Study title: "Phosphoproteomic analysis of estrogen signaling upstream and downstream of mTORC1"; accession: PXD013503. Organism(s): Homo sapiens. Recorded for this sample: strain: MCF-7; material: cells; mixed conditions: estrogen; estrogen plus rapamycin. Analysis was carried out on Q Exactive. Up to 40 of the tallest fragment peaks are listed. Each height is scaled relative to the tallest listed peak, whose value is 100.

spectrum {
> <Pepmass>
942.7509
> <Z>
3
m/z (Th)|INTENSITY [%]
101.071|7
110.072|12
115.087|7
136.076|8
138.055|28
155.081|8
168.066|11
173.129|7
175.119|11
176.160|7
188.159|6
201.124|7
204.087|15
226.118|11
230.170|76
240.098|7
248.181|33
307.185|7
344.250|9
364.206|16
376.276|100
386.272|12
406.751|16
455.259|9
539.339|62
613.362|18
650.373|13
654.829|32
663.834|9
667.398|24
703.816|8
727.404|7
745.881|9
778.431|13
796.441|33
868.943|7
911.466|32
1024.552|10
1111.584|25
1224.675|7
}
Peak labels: -
Match: unknown